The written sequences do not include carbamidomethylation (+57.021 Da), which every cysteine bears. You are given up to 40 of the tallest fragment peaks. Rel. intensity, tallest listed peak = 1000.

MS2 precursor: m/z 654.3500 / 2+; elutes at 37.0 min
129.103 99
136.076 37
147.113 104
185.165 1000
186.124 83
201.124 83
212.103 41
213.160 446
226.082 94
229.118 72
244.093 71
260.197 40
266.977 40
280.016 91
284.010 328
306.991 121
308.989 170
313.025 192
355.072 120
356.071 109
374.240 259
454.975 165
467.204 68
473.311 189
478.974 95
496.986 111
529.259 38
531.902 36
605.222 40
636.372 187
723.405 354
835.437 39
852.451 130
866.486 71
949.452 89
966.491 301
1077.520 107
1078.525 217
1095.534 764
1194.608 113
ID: IVENESYVNLK
Reliability: 0.99
Modifications: none
Calculated mass: 1306.6769 Da
Precursor error: +6.5 ppm
Bonds covered: 10 of 10
Precursor neutral mass: 1306.685 Da
Annotation: 185.165 [a2] | 1095.534 [y9] | 213.160 [b2] | 723.405 [y6] | 966.491 [y8] | 374.240 [y3] | 473.311 [y4] | 636.372 [y5] | 852.451 [y7] | 1194.608 [y10] | 1077.520 [y9-18] | 147.113 [y1] | 129.103 [y1-18] | 226.082 [int EN-18] | 201.124 [int VE-28] | 229.118 [int VE] | 244.093 [int EN] | 260.197 [y2] | 136.076 [imm(Y)]

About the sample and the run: Taxonomy: Homo sapiens. Fragmentation: HCD.